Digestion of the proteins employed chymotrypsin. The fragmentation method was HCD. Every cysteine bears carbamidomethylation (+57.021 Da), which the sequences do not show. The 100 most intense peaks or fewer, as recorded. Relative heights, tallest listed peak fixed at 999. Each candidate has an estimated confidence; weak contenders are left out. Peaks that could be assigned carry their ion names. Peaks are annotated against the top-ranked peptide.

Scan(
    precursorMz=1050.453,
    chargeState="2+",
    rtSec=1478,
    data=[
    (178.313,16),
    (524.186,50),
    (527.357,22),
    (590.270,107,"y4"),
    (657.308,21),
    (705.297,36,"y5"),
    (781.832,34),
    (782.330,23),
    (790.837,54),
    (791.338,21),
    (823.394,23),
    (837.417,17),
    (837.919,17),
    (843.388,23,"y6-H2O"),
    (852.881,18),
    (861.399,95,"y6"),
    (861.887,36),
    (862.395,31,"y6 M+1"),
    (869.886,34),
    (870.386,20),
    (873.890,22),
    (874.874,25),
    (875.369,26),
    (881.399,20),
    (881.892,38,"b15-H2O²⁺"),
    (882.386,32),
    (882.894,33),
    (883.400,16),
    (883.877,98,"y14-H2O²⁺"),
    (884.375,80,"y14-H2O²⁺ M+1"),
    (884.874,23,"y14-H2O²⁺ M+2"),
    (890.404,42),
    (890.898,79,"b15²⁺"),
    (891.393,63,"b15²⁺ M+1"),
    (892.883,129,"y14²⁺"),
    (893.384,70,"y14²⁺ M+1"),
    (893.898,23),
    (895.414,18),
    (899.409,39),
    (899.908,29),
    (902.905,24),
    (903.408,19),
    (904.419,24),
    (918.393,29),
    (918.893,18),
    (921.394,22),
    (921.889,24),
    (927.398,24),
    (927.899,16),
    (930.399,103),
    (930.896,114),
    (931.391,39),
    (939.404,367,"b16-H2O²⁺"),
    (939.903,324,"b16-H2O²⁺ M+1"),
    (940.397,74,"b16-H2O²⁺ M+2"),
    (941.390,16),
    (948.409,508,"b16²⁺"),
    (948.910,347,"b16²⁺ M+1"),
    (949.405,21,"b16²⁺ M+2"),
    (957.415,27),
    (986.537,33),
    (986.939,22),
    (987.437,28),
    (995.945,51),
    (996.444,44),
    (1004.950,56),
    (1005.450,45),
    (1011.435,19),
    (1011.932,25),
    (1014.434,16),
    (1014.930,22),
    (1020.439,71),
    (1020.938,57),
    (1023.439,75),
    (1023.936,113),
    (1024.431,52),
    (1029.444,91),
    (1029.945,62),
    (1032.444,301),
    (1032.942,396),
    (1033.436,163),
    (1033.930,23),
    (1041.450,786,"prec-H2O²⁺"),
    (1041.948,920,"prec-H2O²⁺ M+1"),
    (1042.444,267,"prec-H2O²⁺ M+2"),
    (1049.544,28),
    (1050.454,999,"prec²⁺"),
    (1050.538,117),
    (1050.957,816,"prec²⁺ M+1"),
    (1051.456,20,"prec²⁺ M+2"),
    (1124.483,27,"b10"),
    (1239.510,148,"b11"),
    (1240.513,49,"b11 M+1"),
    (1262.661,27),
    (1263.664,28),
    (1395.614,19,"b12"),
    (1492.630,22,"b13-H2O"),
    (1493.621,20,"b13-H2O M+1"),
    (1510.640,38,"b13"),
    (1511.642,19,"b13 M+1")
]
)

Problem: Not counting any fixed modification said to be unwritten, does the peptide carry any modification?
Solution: None to report.

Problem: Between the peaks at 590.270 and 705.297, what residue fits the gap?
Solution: The observed gap, 115.027, agrees with the residue mass of aspartate (D), 115.027.

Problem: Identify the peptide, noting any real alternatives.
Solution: LSDSRCSGFNDRDNRDW (confident, 99%)